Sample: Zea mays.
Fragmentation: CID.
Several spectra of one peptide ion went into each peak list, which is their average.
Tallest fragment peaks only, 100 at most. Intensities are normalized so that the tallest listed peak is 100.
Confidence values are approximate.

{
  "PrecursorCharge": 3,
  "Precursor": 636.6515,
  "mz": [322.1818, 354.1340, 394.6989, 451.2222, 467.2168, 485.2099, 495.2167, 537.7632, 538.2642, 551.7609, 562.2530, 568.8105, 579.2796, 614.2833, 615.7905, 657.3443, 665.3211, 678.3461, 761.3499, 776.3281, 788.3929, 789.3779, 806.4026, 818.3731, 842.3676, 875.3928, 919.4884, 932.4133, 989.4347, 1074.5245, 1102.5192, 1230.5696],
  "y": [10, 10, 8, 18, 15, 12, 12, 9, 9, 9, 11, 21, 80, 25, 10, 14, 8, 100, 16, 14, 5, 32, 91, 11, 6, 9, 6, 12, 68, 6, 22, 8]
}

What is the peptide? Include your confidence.
TDHLFFGGGGLQVQEFR [99%]

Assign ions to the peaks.
- y_2, 322.1818
- y_3, 451.2222
- y_4, 579.2796
- y_5, 678.3461
- y_6, 806.4026
- y_7, 919.4884
- b_3, 354.1340
- b_4, 467.2168
- b_5, 614.2833
- b_6, 761.3499
- b_7, 818.3731
- b_8, 875.3928
- b_9, 932.4133
- b_10, 989.4347
- b_10^2, 495.2167
- b_11, 1102.5192
- b_11^2, 551.7609
- b_12, 1230.5696
- b_12^2, 615.7905
- b_13^2, 665.3211
- y_4-17, 562.2530
- y_6-18, 788.3929
- y_6-17, 789.3779
- y_6-18^2, 394.6989
- a_11, 1074.5245

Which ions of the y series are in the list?
y2, y3, y4, y5, y6 and y7.